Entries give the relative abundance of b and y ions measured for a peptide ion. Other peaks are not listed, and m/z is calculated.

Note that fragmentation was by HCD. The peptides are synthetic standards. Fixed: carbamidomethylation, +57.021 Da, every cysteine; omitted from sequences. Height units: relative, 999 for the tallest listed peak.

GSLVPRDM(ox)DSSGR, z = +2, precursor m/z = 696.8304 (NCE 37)
145.061 32 b2
175.119 212 y1
232.140 39 y2
258.145 467 b3
319.172 37 y3
357.213 42 b4
406.204 999 y4
518.727 45 y9++
521.231 92 y5
725.394 242 b7
987.456 115 b9

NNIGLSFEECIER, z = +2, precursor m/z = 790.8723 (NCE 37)
175.119 285 y1
229.093 999 b2
304.162 60 y2
342.177 197 b3
399.199 88 b4
417.246 46 y3
577.276 177 y4
706.319 216 y5
835.361 198 y6
982.430 275 y7
1069.462 684 y8
1182.546 176 y9
1239.567 943 y10
1352.651 159 y11

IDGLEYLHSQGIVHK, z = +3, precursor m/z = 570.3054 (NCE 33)
147.113 888 y1
229.118 803 b2
284.172 545 y2
286.140 613 b3
383.240 130 y3
453.251 262 y8++
509.793 171 y9++
591.325 413 y10++
655.846 556 y11++
712.388 149 y12++
740.899 853 y13++
768.436 508 y7
798.412 999 y14++
905.495 579 y8

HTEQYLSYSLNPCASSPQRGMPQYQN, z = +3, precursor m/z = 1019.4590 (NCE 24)
133.061 23 y1
239.114 34 b2
261.119 150 y2
424.183 133 y3
430.201 18 b7++
496.215 31 b4
552.241 19 y4
555.249 29 b9++
609.788 42 y10++
649.294 846 y5
659.278 54 b5
696.820 17 y12++
772.362 145 b6
832.872 21 b14++
837.356 22 y7
859.394 66 b7
860.880 274 y15++
917.902 31 y16++
993.457 29 y8
1022.458 81 b8
1109.490 68 b9
1110.511 85 b19++
1121.516 21 y9
1139.021 54 b20++
1143.007 17 y20++
1204.542 999 b21++
1218.568 145 y10
1222.574 80 b10
1305.600 69 y11
1317.097 174 b23++
1336.617 359 b11
1392.632 77 y12
1398.629 129 b24++
1462.658 25 b25++
1463.670 75 y13
1720.753 44 y15

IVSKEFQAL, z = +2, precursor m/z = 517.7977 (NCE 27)
132.102 176 y1
203.139 225 y2
213.160 403 b2
300.192 17 b3
331.198 18 y3
352.703 2 b6++
411.721 2 y7++
416.732 86 b7++
428.287 10 b4
452.250 60 b8++
461.256 17 y8++
478.266 17 y4
557.329 25 b5
607.309 10 y5
704.398 44 b6
735.404 39 y6
822.436 999 y7
832.456 194 b7
903.493 141 b8
921.504 192 y8

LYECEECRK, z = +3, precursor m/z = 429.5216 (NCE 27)
147.113 15 y1
232.126 7 y3++
277.155 40 b2
296.647 9 y4++
303.214 14 y2
361.169 8 y5++
406.197 2 b3
441.184 237 y6++
463.245 56 y3
505.705 527 y7++
566.228 3 b4
570.726 2 b8++
587.237 999 y8++
592.287 67 y4
721.330 87 y5
881.360 116 y6
1010.403 17 y7

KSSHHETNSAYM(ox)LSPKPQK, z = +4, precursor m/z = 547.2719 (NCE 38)
147.113 211 y1
275.171 55 y2
289.146 77 b5++
299.190 73 y5++
342.706 84 y6++
372.224 999 y3
440.225 126 b4
500.319 103 y4
504.728 199 b9++
540.247 544 b10++
577.284 46 b5
597.372 526 y5
621.779 342 b11++
684.404 297 y6
695.296 182 b12++
797.488 215 y7
1079.486 90 b10

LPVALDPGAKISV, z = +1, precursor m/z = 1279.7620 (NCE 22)
609.361 88 b6
671.409 999 y7
786.436 78 y8
834.472 89 b9
899.520 21 y9
962.567 152 b10
970.557 48 y10
1069.625 34 y11
1075.651 295 b11
1162.683 83 b12

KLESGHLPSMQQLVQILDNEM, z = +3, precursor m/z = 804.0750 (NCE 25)
150.058 287 y1
279.101 96 y2
393.144 94 y3
508.171 133 y4
540.779 42 b10++
604.808 89 b11++
621.255 155 y5
668.838 500 b12++
725.380 535 b13++
734.339 100 y6
765.425 165 b7
774.914 810 b14++
838.943 790 b15++
862.398 122 y7
895.485 999 b16++
952.027 613 b17++
1009.541 376 b18++
1066.562 300 b19++
1080.551 88 b10
1131.083 303 b20++

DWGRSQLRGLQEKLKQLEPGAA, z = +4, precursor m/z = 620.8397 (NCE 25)
161.092 109 y2
218.114 15 y3
302.114 10 b2
315.166 442 y4
444.209 15 y5
556.637 12 b14+++
592.338 154 y11++
599.336 226 b15+++
642.022 21 b16+++
649.342 8 b11++
679.717 59 b17+++
713.863 38 b12++
722.731 999 b18+++
755.082 13 b19+++
774.089 351 b20+++
777.910 21 b13++
797.768 420 b21+++